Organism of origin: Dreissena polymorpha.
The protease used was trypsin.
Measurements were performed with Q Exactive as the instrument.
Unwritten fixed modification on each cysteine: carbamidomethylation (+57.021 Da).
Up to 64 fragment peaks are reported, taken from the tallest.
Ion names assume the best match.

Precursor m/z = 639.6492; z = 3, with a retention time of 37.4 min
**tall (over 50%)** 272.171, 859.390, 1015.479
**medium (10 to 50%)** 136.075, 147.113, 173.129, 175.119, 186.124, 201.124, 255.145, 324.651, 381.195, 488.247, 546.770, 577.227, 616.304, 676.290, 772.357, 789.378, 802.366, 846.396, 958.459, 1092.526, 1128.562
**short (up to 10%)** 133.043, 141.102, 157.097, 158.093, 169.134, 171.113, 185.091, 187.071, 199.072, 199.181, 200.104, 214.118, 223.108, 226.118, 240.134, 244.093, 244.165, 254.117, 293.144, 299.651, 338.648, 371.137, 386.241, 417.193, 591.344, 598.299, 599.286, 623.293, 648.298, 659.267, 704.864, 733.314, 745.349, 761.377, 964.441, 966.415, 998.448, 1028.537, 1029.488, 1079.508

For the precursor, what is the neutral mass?
1915.926 Da = 3 × (m/z − 1.00728).

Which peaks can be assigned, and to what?
175.119 y1 +R, 272.171 y2 +P, 488.247 y4 +SE, 616.304 y5 +Q, 745.349 y6 +E, 802.366 y7 +G, 859.390 y8 +G, 958.459 y9 +V, 1015.479 y10 +G, 1128.562 y11 +I, 417.193 b3 +CKQ, 577.227 b4 +C, 676.290 b5 +V, 338.648 b5²⁺, 789.378 b6 +I, 158.093 y1-NH3, 255.145 y2-NH3, 598.299 y5-H2O, 299.651 y5-H2O²⁺, 998.448 y10-NH3, 659.267 b5-NH3, 133.043 a1, 648.298 a5, 761.377 a6, 157.097 internal GV, 171.113 internal IG, 187.071 internal GE, 214.118 internal GVG, 244.093 internal GGE

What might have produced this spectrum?
CKQCVIIGVGGEQSEPR (confidence 99%)

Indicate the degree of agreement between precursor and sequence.
The calculated m/z comes out at 639.6487, for an error of +0.7 ppm.